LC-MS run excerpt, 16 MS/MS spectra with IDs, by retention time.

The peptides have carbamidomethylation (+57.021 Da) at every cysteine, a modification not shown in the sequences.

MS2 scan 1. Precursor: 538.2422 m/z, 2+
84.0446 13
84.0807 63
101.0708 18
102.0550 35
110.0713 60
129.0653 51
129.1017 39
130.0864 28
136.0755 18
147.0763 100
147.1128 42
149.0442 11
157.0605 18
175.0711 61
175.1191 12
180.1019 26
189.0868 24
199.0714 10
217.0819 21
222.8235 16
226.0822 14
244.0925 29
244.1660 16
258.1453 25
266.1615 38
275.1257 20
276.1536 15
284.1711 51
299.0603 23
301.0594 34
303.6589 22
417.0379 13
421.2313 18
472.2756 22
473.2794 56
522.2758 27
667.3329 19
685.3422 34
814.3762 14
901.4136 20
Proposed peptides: {"SSSEYTHHK": "99%"}
Annotated peaks:
mz,ion
84.04,imm(E-H2O)
84.08,imm(K-NH3)
102.06,imm(E)
110.07,imm(H)
129.10,y1-H2O
130.09,y1-NH3
136.08,imm(Y)
147.08,a2
147.11,y1
157.06,b2-H2O
175.07,b2
189.09,internal SE-CO
199.07,internal SE-H2O
217.08,internal SE
244.09,b3-H2O
266.16,y2-H2O
275.13,internal HH
284.17,y2
421.23,y3
522.28,y4
667.33,y5-H2O
685.34,y5
814.38,y6
901.41,y7

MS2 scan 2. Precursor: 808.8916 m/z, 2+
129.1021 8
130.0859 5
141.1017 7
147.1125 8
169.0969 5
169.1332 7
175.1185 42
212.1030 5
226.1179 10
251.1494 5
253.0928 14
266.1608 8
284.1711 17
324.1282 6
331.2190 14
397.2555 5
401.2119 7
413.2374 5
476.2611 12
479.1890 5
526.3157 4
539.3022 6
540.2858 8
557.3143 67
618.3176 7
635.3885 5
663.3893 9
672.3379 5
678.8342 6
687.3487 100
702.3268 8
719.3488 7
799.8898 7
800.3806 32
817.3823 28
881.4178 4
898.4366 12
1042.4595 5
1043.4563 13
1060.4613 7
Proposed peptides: {"QDPQLHPEDPERR": "99%"}
Annotated peaks:
mz,ion
175.12,y1
226.12,internal PQ
251.15,internal LH
331.22,y2
476.26,internal PQLH
479.19,internal HPED
539.30,y4-H2O
540.29,y4-NH3
557.31,y4
672.34,y5
678.83,y11-NH3++
687.35,y11++
719.35,b6
799.89,precursor-H2O++
800.38,precursor-NH3++
881.42,y7-NH3
898.44,y7
1042.46,b9-H2O
1060.46,b9

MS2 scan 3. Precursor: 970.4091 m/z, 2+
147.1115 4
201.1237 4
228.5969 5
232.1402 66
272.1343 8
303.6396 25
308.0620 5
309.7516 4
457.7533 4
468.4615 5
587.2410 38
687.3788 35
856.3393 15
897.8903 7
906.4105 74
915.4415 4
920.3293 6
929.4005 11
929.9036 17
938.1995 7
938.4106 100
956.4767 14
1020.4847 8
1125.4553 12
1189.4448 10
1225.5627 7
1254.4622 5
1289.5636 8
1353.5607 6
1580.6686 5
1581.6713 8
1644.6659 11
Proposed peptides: {"RDAEDAM(ox)DAM(ox)DGAVLDGR": "90%"}
Annotated peaks:
mz,ion
232.14,y2
272.13,b2
587.24,b5
687.38,y7
856.34,b8-CH4SO
920.33,b8
938.41,precursor-CH4SO++
956.48,y10-CH4SO
1020.48,y10
1189.44,b11-CH4SO
1353.56,y13

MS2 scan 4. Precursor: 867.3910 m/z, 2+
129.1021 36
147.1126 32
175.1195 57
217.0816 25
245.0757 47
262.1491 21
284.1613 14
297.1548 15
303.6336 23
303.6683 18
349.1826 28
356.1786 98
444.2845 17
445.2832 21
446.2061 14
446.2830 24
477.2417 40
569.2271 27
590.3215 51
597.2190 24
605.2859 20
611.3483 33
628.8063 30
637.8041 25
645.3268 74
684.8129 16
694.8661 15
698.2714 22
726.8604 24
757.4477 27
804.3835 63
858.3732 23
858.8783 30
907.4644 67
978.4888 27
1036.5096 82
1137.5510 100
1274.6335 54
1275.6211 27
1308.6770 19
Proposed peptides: {"DESQHTESMVLQSSR": "99%"}
Annotated peaks:
mz,ion
175.12,y1
217.08,a2
245.08,b2
262.15,y2
349.18,y3
477.24,y4
569.23,a5
590.32,y5
597.22,b5
628.81,y11-H2O++
637.80,y11++
698.27,b6
858.37,precursor-H2O++
858.88,precursor-NH3++
907.46,y8
1036.51,y9
1137.55,y10
1274.63,y11

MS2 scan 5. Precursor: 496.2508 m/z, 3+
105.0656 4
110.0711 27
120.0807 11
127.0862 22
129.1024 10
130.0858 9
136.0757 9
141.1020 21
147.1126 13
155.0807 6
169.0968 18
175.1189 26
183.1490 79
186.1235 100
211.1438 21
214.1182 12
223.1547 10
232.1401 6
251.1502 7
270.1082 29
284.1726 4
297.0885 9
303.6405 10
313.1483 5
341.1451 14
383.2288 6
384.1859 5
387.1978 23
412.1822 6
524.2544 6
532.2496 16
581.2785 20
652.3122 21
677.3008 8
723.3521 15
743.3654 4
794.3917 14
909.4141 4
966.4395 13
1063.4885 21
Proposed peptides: {"NVPLPGDAAAGHPDR": "99%"}
Annotated peaks:
mz,ion
110.07,imm(H)
127.09,internal PG-CO
155.08,internal PG
175.12,y1
183.15,internal PL-CO
186.12,a2
211.14,internal PL
214.12,b2
270.11,internal PGD
341.15,internal PGDA
387.20,y3
412.18,internal PGDAA
524.25,y4
532.25,y11++
581.28,y5
652.31,y6
723.35,y7
794.39,y8
909.41,y9
966.44,y10
1063.49,y11

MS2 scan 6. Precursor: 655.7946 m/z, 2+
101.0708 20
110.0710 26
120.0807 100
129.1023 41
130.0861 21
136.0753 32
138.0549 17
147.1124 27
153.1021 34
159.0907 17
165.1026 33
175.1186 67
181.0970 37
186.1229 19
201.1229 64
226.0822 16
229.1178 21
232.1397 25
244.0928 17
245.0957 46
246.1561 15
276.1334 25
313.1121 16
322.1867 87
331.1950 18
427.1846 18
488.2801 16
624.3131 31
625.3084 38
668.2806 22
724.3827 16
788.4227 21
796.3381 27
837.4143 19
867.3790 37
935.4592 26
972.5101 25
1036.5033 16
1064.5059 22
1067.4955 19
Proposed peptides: {"QDSLAQCADFR": "99%"}
Annotated peaks:
mz,ion
101.07,a1
120.08,imm(F)
175.12,y1
226.08,b2-H2O
244.09,b2
313.11,b3-H2O
322.19,y2
427.18,b4-NH3
668.28,y5
796.34,y6
867.38,y7
1067.50,y9

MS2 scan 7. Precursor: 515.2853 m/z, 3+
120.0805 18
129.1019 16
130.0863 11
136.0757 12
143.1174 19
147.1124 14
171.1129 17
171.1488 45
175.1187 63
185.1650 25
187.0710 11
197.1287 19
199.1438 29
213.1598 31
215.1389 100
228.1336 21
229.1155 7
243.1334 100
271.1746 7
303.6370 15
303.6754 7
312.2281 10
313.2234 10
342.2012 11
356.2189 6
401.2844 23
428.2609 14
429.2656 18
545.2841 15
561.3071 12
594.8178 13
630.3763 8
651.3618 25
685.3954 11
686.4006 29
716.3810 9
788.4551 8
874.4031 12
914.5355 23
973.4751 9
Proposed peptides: {"IEIVVVGTGDRTER": "90%"}
Annotated peaks:
mz,ion
171.15,internal VV-CO
175.12,y1
185.17,internal IV-CO
199.14,internal VV
213.16,internal IV
215.14,a2
243.13,b2
312.23,internal IVV
342.20,internal EIV
356.22,b3
545.28,y10++
561.31,y4
594.82,y11++
651.36,y12++
874.40,y8-NH3
973.48,y9-NH3

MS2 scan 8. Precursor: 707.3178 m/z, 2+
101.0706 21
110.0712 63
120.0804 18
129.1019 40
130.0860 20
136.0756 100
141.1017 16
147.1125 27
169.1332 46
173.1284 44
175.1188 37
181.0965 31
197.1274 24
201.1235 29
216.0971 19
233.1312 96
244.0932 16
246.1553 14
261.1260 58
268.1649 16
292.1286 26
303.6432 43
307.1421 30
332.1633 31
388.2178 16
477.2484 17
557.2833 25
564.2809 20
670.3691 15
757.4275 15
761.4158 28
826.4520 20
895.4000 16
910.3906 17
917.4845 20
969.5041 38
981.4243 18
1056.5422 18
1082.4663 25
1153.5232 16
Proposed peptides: {"M(ox)LATACWSGLCK": "99%"}
Annotated peaks:
mz,ion
129.10,y1-H2O
130.09,y1-NH3
147.11,y1
197.13,b2-CH4SO
233.13,a2
261.13,b2
268.16,b3-CH4SO
307.14,y2
332.16,b3
477.25,y4
564.28,y5
910.39,y7
981.42,y8
1082.47,y9

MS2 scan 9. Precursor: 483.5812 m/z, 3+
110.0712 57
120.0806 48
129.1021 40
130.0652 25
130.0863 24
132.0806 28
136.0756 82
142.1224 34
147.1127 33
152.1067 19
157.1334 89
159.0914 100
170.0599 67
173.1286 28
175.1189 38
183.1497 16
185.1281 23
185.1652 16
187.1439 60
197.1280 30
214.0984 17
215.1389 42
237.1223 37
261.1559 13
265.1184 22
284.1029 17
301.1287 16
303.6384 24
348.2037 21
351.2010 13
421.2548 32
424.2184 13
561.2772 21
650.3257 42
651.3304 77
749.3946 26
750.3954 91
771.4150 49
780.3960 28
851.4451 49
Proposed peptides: {"WNTYIPLHYNK": "99%"}
Annotated peaks:
mz,ion
110.07,imm(H)
129.10,y1-H2O
130.09,y1-NH3
136.08,imm(Y)
147.11,y1
159.09,imm(W)
261.16,y2
284.10,b2-NH3
301.13,b2
348.20,internal PLH
424.22,y3
561.28,y4
771.42,y6

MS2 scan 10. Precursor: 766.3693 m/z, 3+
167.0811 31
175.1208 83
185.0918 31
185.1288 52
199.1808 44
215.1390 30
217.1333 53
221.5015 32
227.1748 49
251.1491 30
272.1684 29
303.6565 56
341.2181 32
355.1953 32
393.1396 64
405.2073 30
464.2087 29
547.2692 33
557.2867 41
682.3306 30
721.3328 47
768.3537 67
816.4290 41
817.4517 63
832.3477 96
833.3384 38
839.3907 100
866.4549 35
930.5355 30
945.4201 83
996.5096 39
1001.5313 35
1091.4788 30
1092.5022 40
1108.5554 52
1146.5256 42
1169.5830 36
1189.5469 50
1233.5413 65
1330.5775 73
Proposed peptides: {"AIQTMHLAQNPFICDCHLK": "90%"}
Annotated peaks:
mz,ion
185.13,b2
464.21,y7-H2O++
557.29,y4
682.33,b6
832.35,y6
866.45,b8
945.42,y7
1092.50,y8
1108.56,b10
1189.55,y9

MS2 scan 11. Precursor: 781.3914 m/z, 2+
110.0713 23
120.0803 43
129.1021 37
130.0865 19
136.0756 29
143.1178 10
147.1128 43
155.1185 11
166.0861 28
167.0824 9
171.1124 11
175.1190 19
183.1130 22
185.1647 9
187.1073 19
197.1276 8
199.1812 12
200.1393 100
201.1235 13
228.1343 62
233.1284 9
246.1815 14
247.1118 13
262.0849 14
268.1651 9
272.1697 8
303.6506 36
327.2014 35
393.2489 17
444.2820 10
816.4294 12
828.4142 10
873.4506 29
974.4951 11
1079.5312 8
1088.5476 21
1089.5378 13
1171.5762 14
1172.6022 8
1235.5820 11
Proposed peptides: {"NLVM(ox)NTGPYYFVK": "99%"}
Annotated peaks:
mz,ion
120.08,imm(F)
129.10,y1-H2O
130.09,y1-NH3
136.08,imm(Y)
147.11,y1
200.14,a2
228.13,b2
246.18,y2
247.11,internal VM(ox)
262.08,internal M(ox)N
327.20,b3
393.25,y3
816.43,y6
873.45,y7
974.50,y8
1088.55,y9
1171.58,y10-CH4SO
1235.58,y10

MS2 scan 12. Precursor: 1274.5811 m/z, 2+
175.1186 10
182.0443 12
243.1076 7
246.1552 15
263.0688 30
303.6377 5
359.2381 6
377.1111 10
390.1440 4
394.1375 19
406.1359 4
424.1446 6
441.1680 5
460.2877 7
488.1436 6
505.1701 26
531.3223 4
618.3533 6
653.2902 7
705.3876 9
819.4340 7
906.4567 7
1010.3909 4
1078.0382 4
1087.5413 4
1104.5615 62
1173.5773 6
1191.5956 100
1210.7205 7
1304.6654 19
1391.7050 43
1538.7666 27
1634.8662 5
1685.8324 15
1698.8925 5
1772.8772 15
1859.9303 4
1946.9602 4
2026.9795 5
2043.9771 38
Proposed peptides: {"DM(ox)NQPSSSFFSISPTSNSSATIAR": "99%"}
Annotated peaks:
mz,ion
175.12,y1
243.11,internal NQ
246.16,y2
263.07,b2
359.24,y3
377.11,b3
390.14,internal M(ox)NQ
441.17,b4-CH4SO
460.29,y4
488.14,b4-NH3
505.17,b4
531.32,y5
618.35,y6
653.29,internal PSSSFF
705.39,y7
819.43,y8
906.46,y9
1010.39,b9
1087.54,y11-NH3
1104.56,y11
1173.58,y12-H2O
1191.60,y12
1304.67,y13
1391.71,y14
1538.77,y15
1685.83,y16
1772.88,y17
1859.93,y18
1946.96,y19
2026.98,y20-NH3
2043.98,y20

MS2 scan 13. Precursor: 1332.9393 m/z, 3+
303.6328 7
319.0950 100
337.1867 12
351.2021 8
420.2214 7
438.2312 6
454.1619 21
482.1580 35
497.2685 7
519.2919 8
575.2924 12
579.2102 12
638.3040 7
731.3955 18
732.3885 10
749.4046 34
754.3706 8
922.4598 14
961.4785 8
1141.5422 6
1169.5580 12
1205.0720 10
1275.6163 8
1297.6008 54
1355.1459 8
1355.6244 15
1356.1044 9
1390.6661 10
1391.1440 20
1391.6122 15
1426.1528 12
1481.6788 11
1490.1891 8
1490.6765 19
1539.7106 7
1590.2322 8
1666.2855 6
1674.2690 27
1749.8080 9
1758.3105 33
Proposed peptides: {"(ac)-M(ox)EYPAPATVQAADGGAAGPYSSSELLEGQEPDGVRFDR": "90%"}
Annotated peaks:
mz,ion
319.10,b2
337.19,internal PAPA
438.23,internal PAPAT
454.16,a3
482.16,b3
497.27,internal PATVQ
579.21,b4
638.30,y11++
731.40,y6-H2O
732.39,y6-NH3
749.40,y6
961.48,y8
1169.56,y21++
1205.07,y22++
1275.62,y11
1297.60,y25++
1355.15,y26++
1390.67,y27++
1426.15,y28++
1481.68,y29-NH3++
1490.19,y29++
1539.71,y30++
1590.23,y31++
1674.27,y33++
1749.81,y35-NH3++
1758.31,y35++

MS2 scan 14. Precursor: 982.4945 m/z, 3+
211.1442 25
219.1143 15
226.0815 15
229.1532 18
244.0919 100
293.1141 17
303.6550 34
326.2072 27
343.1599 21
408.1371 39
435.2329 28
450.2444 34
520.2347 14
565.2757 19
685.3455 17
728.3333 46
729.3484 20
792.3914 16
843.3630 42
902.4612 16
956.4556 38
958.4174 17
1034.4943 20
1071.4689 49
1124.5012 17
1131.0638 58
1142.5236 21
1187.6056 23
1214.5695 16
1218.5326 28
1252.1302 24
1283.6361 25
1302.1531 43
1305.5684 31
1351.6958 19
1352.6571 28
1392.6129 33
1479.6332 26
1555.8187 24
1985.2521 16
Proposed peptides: {"DQVTQLSQELDRANSLLNQTQQPYR": "90%"}
Annotated peaks:
mz,ion
226.08,b2-H2O
244.09,b2
343.16,b3
435.23,y3
685.35,b6
792.39,y6
902.46,y15++
1034.49,y8
1131.06,y19++
1187.61,y20++
1302.15,y22++
1351.70,y23++

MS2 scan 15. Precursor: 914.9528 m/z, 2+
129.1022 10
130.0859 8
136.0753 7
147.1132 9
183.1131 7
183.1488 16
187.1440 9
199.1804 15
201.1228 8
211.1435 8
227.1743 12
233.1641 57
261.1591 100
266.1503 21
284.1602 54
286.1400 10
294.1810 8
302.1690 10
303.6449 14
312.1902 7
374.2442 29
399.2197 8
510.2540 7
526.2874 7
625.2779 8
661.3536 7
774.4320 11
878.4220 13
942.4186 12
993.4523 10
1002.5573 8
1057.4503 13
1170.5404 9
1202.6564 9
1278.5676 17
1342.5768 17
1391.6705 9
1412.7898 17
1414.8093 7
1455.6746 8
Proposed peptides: {"FLILGDIDGLM(ox)DEFSK": "98%"}
Annotated peaks:
mz,ion
129.10,y1-H2O
130.09,y1-NH3
147.11,y1
199.18,internal LI-CO
227.17,internal LI
233.16,a2
261.16,b2
286.14,internal LGD
374.24,b3
510.25,y4
625.28,y5
878.42,y8-CH4SO
942.42,y8
993.45,y9-CH4SO
1057.45,y9
1170.54,y10
1342.58,y12
1391.67,y13-CH4SO
1455.67,y13

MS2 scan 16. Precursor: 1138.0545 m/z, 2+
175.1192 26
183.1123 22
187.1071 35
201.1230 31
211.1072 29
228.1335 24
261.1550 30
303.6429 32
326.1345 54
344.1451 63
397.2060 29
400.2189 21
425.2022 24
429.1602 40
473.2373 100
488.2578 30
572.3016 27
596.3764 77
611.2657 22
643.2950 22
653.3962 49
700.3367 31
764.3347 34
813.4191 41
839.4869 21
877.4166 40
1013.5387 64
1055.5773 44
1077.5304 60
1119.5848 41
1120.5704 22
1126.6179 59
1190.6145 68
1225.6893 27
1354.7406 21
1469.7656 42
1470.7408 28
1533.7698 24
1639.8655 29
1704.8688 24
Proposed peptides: {"EVDVEGLDEVLSLLEM(ox)GNAAR": "90%"}
Annotated peaks:
mz,ion
175.12,y1
201.12,a2
211.11,b2-H2O
326.13,b3-H2O
344.15,b3
425.20,b4-H2O
488.26,y5
611.27,b6-H2O
700.34,y7-CH4SO
764.33,y7
813.42,y8-CH4SO
877.42,y8
1013.54,y10-CH4SO
1077.53,y10
1126.62,y11-CH4SO
1190.61,y11
1225.69,y12-CH4SO
1354.74,y13-CH4SO
1469.77,y14-CH4SO
1533.77,y14
1639.87,y16-CH4SO

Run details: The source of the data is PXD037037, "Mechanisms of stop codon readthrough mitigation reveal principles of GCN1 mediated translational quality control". Species listed for the study: Caenorhabditis elegans and Homo sapiens. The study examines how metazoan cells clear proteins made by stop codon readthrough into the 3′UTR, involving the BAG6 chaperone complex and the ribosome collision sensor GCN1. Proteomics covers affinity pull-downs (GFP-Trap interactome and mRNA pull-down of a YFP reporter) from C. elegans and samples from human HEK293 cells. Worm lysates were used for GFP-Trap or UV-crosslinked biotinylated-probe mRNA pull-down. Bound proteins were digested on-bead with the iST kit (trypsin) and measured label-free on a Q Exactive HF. Proteins were proteolysed with trypsin. Acquired on Q Exactive HF with HCD.